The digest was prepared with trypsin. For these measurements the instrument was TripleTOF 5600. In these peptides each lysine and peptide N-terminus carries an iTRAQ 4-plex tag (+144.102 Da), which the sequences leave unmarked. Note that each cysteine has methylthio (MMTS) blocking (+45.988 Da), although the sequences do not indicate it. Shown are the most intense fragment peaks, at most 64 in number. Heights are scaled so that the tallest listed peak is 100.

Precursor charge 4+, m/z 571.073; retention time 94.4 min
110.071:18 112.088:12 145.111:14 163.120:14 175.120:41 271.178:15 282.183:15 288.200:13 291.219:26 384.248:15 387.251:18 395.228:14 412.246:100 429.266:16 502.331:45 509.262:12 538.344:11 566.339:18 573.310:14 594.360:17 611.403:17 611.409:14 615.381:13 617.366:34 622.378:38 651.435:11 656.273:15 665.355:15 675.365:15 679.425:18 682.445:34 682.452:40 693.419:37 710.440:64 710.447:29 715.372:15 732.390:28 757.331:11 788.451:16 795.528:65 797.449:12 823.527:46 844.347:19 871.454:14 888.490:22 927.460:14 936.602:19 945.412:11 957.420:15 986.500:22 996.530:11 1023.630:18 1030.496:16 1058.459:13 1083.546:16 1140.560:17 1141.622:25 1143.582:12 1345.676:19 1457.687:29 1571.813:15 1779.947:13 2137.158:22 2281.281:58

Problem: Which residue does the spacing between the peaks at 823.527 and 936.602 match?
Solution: They sit 113.075 apart, and that matches leucine or isoleucine (L/I) (residue mass 113.084).

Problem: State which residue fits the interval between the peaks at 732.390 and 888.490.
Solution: The interval measures 156.100 and matches arginine (R), residue mass 156.101.

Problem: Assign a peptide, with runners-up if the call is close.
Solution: AGRPLAIISTGPDRDDTILR (99%)

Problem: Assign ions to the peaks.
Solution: {"175.120": "y1", "271.178": "y2-NH3", "288.200": "y2", "412.246": "b3-NH3", "429.266": "b3", "502.331": "y4", "617.366": "y5", "622.378": "b5-NH3", "665.355": "b18^3+", "682.445": "a6", "693.419": "b6-NH3", "710.440": "b6", "715.372": "y6-NH3", "732.390": "y6", "795.528": "a7", "823.527": "b7", "871.454": "y7-NH3", "888.490": "y7", "936.602": "b8", "986.500": "y8-NH3", "996.530": "y18-NH3^2+", "1023.630": "b9", "1083.546": "y9-NH3", "1140.560": "y10-NH3", "1345.676": "y12", "1571.813": "y14", "1779.947": "b16"}

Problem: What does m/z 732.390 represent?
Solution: You are looking at y6 at m/z 732.390, which corresponds to the last 6 residues (DDTILR), charge 1+.